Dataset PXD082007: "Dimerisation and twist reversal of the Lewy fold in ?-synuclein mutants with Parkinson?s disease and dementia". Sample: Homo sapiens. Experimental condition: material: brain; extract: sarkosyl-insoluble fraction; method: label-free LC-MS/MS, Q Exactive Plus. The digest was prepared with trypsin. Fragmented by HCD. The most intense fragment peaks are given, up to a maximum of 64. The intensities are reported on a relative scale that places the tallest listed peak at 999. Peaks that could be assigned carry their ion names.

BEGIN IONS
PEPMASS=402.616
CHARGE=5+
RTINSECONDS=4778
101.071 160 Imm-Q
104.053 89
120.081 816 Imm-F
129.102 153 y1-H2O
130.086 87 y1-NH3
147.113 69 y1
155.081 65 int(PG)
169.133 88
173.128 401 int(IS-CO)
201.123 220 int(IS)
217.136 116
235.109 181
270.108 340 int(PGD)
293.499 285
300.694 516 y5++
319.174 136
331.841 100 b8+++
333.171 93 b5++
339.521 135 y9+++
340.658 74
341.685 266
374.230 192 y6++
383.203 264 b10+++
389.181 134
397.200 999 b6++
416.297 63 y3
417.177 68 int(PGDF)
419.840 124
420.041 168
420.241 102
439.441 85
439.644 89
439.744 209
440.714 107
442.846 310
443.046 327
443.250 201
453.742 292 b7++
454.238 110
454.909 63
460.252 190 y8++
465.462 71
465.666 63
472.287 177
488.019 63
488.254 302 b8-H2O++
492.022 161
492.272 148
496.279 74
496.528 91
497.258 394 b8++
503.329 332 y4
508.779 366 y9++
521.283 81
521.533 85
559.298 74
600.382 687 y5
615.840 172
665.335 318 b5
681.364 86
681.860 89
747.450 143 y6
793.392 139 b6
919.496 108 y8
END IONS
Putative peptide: IEREHQISPGDFPSLRK (very strong)
Modifications: none | Chemical formula: C88H141N27O27 | Theoretical neutral mass: 2008.0490 Da | Backbone bonds with an ion: 11 of 16 | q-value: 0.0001 | Observed mass: 2008.044 Da | Stretches of unproven order: I1-H5, L15-R16